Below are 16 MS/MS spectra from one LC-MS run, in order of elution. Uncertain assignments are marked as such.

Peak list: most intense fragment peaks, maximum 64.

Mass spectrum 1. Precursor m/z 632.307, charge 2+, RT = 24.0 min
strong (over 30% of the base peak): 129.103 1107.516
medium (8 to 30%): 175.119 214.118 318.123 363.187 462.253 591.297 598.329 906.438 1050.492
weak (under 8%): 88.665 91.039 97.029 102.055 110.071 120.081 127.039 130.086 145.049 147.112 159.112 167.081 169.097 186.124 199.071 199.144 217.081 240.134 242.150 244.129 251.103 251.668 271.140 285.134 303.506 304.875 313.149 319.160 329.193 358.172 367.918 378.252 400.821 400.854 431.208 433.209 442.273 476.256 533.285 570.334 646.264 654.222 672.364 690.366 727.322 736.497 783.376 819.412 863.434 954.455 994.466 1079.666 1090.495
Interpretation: [+57.0215]-VGGSSEVEVSEK
ID confidence: 0.85
Competing matches: something else, 0.15
Backbone bonds with an ion: 10 of 11
Species: Schistosoma mansoni
Identified fragments: 102.06: Imm-E; 129.10: a1; 130.09: y1-NH3; 147.11: y1; 186.12: a2; 199.07: internal-SE-H2O; 214.12: b2; 217.08: internal-SE; 271.14: b3; 358.17: b4; 363.19: y3; 462.25: y4; 591.30: y5; 690.37: y6; 819.41: y7; 906.44: y8; 1050.49: y10; 1090.50: y11-NH3; 1107.52: y11

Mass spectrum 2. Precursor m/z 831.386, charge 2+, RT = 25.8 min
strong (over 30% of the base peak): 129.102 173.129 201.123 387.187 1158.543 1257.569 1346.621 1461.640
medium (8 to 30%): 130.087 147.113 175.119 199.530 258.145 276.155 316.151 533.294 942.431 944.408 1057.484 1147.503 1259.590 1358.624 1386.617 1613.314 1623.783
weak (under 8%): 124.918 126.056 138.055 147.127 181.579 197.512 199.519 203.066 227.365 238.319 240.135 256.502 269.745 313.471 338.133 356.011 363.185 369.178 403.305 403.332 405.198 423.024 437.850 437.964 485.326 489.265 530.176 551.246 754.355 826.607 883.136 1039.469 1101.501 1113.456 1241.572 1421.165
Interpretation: unidentified

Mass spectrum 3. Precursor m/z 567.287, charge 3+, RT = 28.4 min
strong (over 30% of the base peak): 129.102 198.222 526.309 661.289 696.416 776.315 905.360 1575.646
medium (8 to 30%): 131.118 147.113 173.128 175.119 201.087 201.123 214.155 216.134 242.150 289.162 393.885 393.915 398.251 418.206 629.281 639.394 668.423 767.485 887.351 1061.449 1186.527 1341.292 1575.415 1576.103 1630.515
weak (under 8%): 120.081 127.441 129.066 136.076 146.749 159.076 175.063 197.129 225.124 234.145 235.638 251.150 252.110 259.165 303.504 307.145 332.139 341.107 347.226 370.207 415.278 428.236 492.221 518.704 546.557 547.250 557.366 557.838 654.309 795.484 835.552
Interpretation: RLQQIGVEN[+0.9840]NEENR
ID confidence: 0.98
Backbone bonds with an ion: 11 of 13
Species: Schistosoma mansoni
Identified fragments: 175.12: y1; 289.16: y2; 370.21: internal-LQQ; 398.25: b3; 418.21: y3; 526.31: b4; 547.25: y4; 639.39: b5; 661.29: y5; 668.42: a6; 696.42: b6; 767.49: a7; 776.32: y6; 795.48: b7; 887.35: y7-H2O; 905.36: y7; 1061.45: y9

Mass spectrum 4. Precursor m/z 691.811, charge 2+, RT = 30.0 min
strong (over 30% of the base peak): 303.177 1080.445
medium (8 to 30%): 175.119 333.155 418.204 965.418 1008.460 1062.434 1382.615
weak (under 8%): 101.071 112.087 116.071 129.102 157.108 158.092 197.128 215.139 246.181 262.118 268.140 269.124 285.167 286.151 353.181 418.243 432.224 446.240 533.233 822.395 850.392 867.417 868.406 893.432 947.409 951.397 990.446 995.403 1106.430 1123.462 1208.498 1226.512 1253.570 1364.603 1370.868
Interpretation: ELQSQLEDDQR + a sodium ion in place of a proton (+21.982 Da) (site open)
ID confidence: 0.90
Identified fragments: 101.07: Imm-Q; 112.09: Imm-R-NH3; 157.11: y1-H2O; 158.09: y1-NH3; 175.12: y1; 285.17: y2-H2O; 286.15: y2-NH3; 303.18: y2; 418.20: y3; 533.23: y4; 822.40: a7; 850.39: b7; 947.41: b8-H2O; 965.42: b8; 990.45: y8; 1062.43: b9-H2O; 1080.45: b9; 1208.50: b10; 1382.62: precursor

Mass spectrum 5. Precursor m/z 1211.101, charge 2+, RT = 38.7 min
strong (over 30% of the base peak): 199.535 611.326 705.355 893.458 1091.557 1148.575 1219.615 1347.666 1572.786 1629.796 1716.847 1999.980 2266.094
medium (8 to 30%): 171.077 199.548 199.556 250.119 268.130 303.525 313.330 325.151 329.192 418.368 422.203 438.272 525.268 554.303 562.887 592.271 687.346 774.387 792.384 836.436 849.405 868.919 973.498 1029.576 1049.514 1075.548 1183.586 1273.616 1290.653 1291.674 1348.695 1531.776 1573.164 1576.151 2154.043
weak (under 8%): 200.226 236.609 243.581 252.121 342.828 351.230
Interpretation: GPP[+15.9949]GPP[+15.9949]GLSGPQGAAGPTGPQGPQGPR
ID confidence: 0.65
Competing matches: GP[+15.9949]PGPP[+15.9949]GLSGPQGAAGPTGPQGPQGPR, 0.10; something else, 0.25
Identified fragments (best match): 171.08: internal-P[+15.9949]G; 250.12: b3-H2O; 268.13: b3; 325.15: b4; 329.19: y3; 422.20: b5; 525.27: internal-PP[+15.9949]GLSG; 554.30: y5; 592.27: b7; 611.33: y6; 687.35: b8-H2O; 705.36: b8; 774.39: b9-H2O; 792.38: b9; 836.44: y8; 849.41: b10; 893.46: y9; 1091.56: y11; 1148.58: y12; 1219.62: y13; 1273.62: b15; 1290.65: y14; 1347.67: y15; 1572.79: y17; 1629.80: y18; 1716.85: y19; 1999.98: y22; 2154.04: y24

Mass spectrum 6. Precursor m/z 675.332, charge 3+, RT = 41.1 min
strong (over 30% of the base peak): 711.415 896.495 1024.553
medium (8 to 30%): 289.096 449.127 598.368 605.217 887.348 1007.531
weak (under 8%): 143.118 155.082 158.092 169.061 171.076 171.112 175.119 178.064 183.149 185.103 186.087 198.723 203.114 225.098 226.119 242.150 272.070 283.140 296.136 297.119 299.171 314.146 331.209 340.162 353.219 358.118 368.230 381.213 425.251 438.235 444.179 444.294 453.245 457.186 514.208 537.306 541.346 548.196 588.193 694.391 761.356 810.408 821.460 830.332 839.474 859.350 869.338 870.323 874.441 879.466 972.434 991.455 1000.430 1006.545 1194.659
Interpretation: C[+57.0215]QC[+57.0215]VGPQGIQGQP[+15.9949]GPIGVR
ID confidence: 0.90
Backbone bonds with an ion: 15 of 18
Species: Schistosoma mansoni
Identified fragments: 143.12: internal-GI-CO; 155.08: internal-GP; 158.09: y1-NH3; 171.08: internal-P[+15.9949]G; 171.11: internal-GI; 175.12: y1; 186.09: internal-QG; 226.12: internal-PQ; 242.15: internal-IQ; 272.07: b2-NH3; 283.14: internal-GPQ; 289.10: b2; 299.17: internal-QGI; 314.15: internal-QGQ; 331.21: y3; 340.16: internal-GPQG; 381.21: internal-P[+15.9949]GPI; 438.24: internal-P[+15.9949]GPIG; 444.29: y4; 449.13: b3; 537.31: internal-P[+15.9949]GPIGV; 541.35: y5; 548.20: b4; 588.19: b5-NH3; 598.37: y6; 605.22: b5; 694.39: y7-NH3; 711.42: y7; 830.33: b7; 839.47: y8; 859.35: a8; 869.34: b8-H2O; 870.32: b8-NH3; 879.47: y9-NH3; 887.35: b8; 896.50: y9; 972.43: a9; 1000.43: b9; 1007.53: y10-NH3; 1024.55: y10; 1194.66: y12

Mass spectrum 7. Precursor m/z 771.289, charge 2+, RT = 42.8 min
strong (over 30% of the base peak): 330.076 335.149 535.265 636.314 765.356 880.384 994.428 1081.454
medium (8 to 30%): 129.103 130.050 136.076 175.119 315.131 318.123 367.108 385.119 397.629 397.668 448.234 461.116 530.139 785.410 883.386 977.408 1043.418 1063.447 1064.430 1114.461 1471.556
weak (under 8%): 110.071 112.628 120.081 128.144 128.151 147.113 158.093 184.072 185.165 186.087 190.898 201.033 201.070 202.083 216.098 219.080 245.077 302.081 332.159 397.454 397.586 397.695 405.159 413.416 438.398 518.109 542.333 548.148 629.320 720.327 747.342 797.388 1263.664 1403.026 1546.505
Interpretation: C[+39.9949]GEMSNDETSIC[+57.0215]R
ID confidence: 0.75
Competing matches: something else, 0.25
Identified fragments: 158.09: y1-NH3; 175.12: y1; 184.07: internal-SN-H2O; 201.03: b2; 201.07: internal-MS-H2O; 202.08: internal-SN; 219.08: internal-MS; 245.08: internal-DE; 302.08: a3; 318.12: y2-NH3; 330.08: b3; 335.15: y2; 448.23: y3; 461.12: b4; 530.14: b5-H2O; 535.27: y4; 548.15: b5; 636.31: y5; 747.34: y6-H2O; 765.36: y6; 880.38: y7; 977.41: y8-NH3; 994.43: y8; 1063.45: y9-H2O; 1064.43: y9-NH3; 1081.45: y9

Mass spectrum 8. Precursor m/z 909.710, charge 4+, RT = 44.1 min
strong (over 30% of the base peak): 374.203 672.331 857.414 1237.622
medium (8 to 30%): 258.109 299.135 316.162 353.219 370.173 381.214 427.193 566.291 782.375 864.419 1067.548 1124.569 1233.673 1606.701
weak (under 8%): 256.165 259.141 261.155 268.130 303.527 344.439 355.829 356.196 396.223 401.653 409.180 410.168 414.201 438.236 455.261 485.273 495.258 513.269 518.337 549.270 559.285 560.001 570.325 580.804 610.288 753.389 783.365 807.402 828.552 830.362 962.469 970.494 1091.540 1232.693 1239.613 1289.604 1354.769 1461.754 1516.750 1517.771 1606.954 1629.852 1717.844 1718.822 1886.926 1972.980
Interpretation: VGVP[+15.9949]GSP[+15.9949]GSIGGIGDRGPP[+15.9949]GPIGPSGQP[+15.9949]GPIGQP[+15.9949]GQP[+15.9949]GGK
ID confidence: 0.35
Competing matches: something else, 0.65
Identified fragments: 256.17: b3; 258.11: internal-P[+15.9949]GS; 261.16: y3; 268.13: internal-GPP[+15.9949]; 299.14: internal-GQP[+15.9949]; 356.20: y4-H2O; 370.17: internal-PSGQ; 374.20: y4; 381.21: internal-P[+15.9949]GPI; 396.22: internal-PIGQ; 427.19: internal-QP[+15.9949]GQ; 438.24: internal-P[+15.9949]GPIG; 485.27: a6; 495.26: b6-H2O; 513.27: b6; 559.29: y6; 566.29: internal-P[+15.9949]GPIGQ; 672.33: y7; 783.37: y8-NH3; 857.41: y9; 970.49: y10; 1067.55: y11; 1124.57: y12; 1237.62: y13

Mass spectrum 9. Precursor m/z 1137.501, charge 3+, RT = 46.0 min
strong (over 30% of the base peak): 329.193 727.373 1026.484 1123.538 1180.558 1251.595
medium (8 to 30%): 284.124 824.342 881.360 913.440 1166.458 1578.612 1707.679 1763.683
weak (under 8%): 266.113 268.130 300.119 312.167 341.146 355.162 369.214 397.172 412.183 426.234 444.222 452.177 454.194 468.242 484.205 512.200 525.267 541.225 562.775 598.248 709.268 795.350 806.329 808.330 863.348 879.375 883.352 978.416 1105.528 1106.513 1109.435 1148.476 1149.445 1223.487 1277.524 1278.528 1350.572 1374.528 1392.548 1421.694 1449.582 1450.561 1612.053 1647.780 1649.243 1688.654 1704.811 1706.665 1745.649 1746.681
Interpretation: GPP[+15.9949]GSEGPEGPP[+15.9949]GEDGEQGPEGLAGPP[+15.9949]GEP[+15.9949]GLDGPR
ID confidence: 0.70
Competing matches: something else, 0.30
Identified fragments: 266.11: internal-EGP-H2O; 268.13: b3; 284.12: internal-EGP; 300.12: internal-P[+15.9949]GE; 312.17: y3-NH3; 329.19: y3; 341.15: internal-GPEG; 355.16: internal-PP[+15.9949]GS; 397.17: internal-EGPP[+15.9949]; 412.18: b5; 444.22: y4; 468.24: internal-PEGLA; 484.21: internal-PP[+15.9949]GSE; 512.20: internal-PP[+15.9949]GED; 525.27: internal-PEGLAG; 541.23: b6; 598.25: b7; 727.37: y7; 806.33: b9-H2O; 824.34: b9; 863.35: b10-H2O; 881.36: b10; 913.44: y9; 978.42: b11; 1026.48: y10; 1105.53: y11-H2O; 1106.51: y11-NH3; 1123.54: y11; 1148.48: b13; 1180.56: y12; 1251.60: y13; 1277.52: b14; 1374.53: b15-H2O; 1392.55: b15; 1421.69: y15; 1449.58: b16; 1578.61: b17; 1647.78: y17; 1688.65: b18-H2O; 1704.81: y18; 1706.67: b18; 1707.68: b18 13C; 1746.68: b19-NH3; 1763.68: b19

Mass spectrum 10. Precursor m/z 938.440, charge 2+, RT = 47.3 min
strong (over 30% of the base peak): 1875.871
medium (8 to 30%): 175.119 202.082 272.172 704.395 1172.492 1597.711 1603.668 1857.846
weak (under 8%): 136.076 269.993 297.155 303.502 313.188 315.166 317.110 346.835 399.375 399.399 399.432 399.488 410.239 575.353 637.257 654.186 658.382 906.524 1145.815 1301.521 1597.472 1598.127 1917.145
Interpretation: NSIGENAYVSDEIVTSR with a sodium ion in place of a proton (+21.982 Da); the site is not settled
ID confidence: 0.40
Competing matches: something else, 0.60
Identified fragments: 136.08: Imm-Y; 175.12: y1; 202.08: b2; 297.16: b3-H2O; 315.17: b3; 575.35: y5; 637.26: b6; 704.40: y6; 1172.49: b11; 1301.52: b12; 1597.71: b15-NH3; 1875.87: precursor

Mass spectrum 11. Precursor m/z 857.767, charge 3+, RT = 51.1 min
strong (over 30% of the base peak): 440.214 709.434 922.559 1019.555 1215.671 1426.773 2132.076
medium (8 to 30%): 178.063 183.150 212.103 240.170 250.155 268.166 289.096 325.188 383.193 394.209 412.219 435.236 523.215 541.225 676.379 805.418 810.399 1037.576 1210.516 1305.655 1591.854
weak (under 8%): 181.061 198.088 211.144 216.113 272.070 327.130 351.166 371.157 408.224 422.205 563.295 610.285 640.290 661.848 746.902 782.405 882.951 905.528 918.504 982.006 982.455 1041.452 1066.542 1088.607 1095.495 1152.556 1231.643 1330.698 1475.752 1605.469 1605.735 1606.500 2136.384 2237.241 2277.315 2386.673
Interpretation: GPIGDP[+15.9949]GPTGDVGLP[+15.9949]GDDGRPGLLGPR
ID confidence: 0.40
Competing matches: something else, 0.60
Identified fragments: 183.15: internal-PI-CO; 211.14: internal-PI; 240.17: a3; 250.16: b3-H2O; 268.17: b3; 325.19: b4; 371.16: internal-PTGD; 383.19: internal-PIGD; 412.22: a5; 422.21: b5-H2O; 440.21: b5; 541.23: internal-P[+15.9949]GPTGD; 610.29: b7; 661.85: y13++; 709.43: y7; 746.90: y15++; 905.53: y9-NH3; 922.56: y9; 1037.58: y10; 1066.54: y22++; 1152.56: y24++; 1305.66: y13-NH3; 1475.75: y15-NH3; 1591.85: y16; 2132.08: y22

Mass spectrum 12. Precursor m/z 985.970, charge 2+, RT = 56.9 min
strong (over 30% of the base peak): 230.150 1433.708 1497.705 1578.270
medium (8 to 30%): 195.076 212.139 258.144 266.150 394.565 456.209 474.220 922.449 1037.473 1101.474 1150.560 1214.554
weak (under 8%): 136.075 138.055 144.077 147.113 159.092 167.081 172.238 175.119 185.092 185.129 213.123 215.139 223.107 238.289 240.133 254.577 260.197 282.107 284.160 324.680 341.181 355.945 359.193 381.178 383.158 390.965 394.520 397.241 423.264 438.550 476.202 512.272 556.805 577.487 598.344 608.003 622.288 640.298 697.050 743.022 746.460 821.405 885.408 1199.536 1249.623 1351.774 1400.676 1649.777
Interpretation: [+57.0215]-SLTDPSVLDTGEEM[+15.9949]YIK
ID confidence: 0.70
Competing matches: something else, 0.30
Identified fragments: 136.08: Imm-Y; 147.11: y1; 167.08: internal-PS-H2O; 185.09: internal-PS; 215.14: internal-LT; 230.15: a2; 240.13: b2-H2O; 258.14: b2; 260.20: y2; 266.15: internal-PSV-H2O; 284.16: internal-PSV; 341.18: b3-H2O; 359.19: b3; 397.24: internal-PSVL; 423.26: y3; 456.21: b4-H2O; 474.22: b4; 512.27: internal-PSVLD; 640.30: b6-H2O; 821.41: y7-CH4SO; 885.41: y7; 922.45: y8-CH4SO; 1037.47: y9-CH4SO; 1101.47: y9; 1150.56: y10-CH4SO; 1214.55: y10; 1400.68: y12; 1433.71: y13-CH4SO; 1497.71: y13

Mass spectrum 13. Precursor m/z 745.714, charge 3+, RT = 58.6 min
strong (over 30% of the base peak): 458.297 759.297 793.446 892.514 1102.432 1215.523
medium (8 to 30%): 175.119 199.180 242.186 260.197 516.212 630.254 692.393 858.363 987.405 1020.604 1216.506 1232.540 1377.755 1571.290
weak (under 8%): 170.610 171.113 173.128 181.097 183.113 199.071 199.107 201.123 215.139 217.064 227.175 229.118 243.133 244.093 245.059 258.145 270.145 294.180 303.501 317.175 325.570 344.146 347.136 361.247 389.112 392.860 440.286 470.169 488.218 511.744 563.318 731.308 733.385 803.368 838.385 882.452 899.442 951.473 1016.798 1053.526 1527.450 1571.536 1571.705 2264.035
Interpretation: M[+15.9949]D[-18.0106]ATVNEVEDLKVTSFPTLK
ID confidence: 0.70
Competing matches: M[+15.9949]DAT[-18.0106]VNEVEDLKVTSFPTLK, 0.15; something else, 0.15
Identified fragments (best match): 171.11: internal-PT-CO; 173.13: internal-TV-CO; 181.10: internal-PT-H2O; 183.11: internal-TV-H2O; 199.11: internal-PT; 201.12: internal-TV; 215.14: internal-TL; 217.06: a2; 229.12: internal-EV; 242.19: y2-H2O; 244.09: internal-NE; 245.06: b2; 260.20: y2; 294.18: y5-H2O++; 344.15: internal-VED; 361.25: y3; 440.29: y4-H2O; 458.30: y4; 488.22: a5; 516.21: b5; 630.25: b6; 692.39: y6; 759.30: b7; 793.45: y7; 858.36: b8; 892.51: y8; 987.41: b9; 1020.60: y9; 1102.43: b10; 1215.52: b11; 1377.76: y12

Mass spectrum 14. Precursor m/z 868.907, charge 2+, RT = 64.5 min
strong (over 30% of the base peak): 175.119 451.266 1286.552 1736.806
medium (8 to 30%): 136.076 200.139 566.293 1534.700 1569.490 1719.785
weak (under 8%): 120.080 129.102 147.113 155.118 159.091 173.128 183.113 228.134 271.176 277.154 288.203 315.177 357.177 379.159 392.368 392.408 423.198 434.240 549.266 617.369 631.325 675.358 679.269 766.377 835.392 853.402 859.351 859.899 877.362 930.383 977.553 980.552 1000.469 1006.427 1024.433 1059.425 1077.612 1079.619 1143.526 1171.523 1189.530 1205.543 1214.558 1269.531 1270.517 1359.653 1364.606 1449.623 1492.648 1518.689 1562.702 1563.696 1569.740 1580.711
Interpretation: NIEGTSLFSAEDYLR + a sodium ion in place of a proton (+21.982 Da) (site open)
ID confidence: 0.90
Identified fragments: 120.08: Imm-F; 136.08: Imm-Y; 175.12: y1; 200.14: a2; 228.13: b2; 271.18: y2-NH3; 277.15: internal-YL; 288.20: y2; 379.16: b3; 434.24: y3-NH3; 451.27: y3; 549.27: y4-NH3; 566.29: y4; 766.38: y6; 835.39: y7-H2O; 853.40: y7; 859.90: precursor-H2O++; 1000.47: y8; 1143.53: a11; 1171.52: b11; 1269.53: b12-NH3; 1286.55: b12; 1449.62: b13; 1492.65: y13-NH3; 1534.70: a14; 1562.70: b14; 1563.70: b14 13C; 1736.81: precursor

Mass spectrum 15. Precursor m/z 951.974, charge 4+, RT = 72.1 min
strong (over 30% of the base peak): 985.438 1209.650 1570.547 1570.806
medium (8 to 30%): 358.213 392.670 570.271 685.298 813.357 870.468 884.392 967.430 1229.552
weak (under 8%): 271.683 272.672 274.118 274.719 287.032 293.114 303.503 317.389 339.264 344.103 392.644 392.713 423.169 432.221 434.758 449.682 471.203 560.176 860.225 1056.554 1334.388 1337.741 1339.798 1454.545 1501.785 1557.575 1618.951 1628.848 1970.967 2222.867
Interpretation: unknown

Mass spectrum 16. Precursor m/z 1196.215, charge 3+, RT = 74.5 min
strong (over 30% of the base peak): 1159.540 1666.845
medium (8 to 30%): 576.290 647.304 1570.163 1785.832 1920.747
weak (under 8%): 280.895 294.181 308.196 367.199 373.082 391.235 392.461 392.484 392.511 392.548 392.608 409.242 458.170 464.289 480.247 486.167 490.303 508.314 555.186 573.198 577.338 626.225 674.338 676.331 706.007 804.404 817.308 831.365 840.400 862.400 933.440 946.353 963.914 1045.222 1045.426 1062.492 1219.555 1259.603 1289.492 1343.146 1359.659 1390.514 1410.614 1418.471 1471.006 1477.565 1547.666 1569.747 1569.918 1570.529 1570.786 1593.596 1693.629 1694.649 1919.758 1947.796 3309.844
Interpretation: C[+57.0215]DN[-17.0265]LSADGASVIGLQM[+15.9949]GLPQNQVASQAGMSFGAHR
ID confidence: 0.40
Competing matches: something else, 0.60
Identified fragments: 373.08: b3; 458.17: a4; 486.17: b4; 555.19: b5-H2O; 573.20: b5; 626.23: b6-H2O; 674.34: y6; 862.40: y8; 933.44: y9; 1219.56: y12

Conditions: Organism of origin: Schistosoma mansoni. Sample conditions: material: esophageal fragment; time: adult, 45 days after mouse infection. The protease here was trypsin.